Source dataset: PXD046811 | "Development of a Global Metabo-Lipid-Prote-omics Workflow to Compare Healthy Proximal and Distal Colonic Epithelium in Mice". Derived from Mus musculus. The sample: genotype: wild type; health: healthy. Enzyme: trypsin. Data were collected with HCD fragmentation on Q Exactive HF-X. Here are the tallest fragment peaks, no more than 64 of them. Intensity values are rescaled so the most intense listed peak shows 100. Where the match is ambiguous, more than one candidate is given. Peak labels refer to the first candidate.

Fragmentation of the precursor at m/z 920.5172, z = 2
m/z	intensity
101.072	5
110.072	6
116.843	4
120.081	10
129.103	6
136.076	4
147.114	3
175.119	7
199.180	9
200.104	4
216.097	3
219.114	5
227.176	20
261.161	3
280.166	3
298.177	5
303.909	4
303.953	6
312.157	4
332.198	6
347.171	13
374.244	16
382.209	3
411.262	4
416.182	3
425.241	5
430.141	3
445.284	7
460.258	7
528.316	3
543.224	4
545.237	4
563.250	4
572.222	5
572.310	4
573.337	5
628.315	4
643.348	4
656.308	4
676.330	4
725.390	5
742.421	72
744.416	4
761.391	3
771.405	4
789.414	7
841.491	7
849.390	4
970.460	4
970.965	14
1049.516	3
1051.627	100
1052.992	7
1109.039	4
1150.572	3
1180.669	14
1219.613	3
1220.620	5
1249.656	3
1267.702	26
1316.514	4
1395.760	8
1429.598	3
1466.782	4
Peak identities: 175.12 = y1, 742.42 = y8, 841.49 = y9, 1051.63 = y11, 1180.67 = y12, 1267.70 = y13, 1395.76 = y14, 227.18 = b2, 374.24 = b3, 445.28 = b4, 573.34 = b5, 789.41 = b7, 725.39 = y8-NH3, 643.35 = b6-NH3, 771.41 = b7-H2O, 199.18 = a2, 200.10 = internal-AQ, 216.10 = internal-QS, 219.11 = internal-FA, 261.16 = internal-LF, 332.20 = internal-LFA, 347.17 = internal-FAQ, 460.26 = internal-LFAQ, 101.07 = imm. Q, 120.08 = imm. F
Peptide candidates:
1. ILFAQSEPLVPSAGALAR, probability 0.99
Formula: C84H138N22O24 | Mass error: -3.0 ppm | Share of listed intensity explained: 69% | Backbone bonds with an ion: 9 of 17 | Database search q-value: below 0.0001 | From protein: Protein FAM83H (Fam83h, Q148V8) | Protein's organism: Mus musculus | Order taken from the database: P8-L9, P11-A17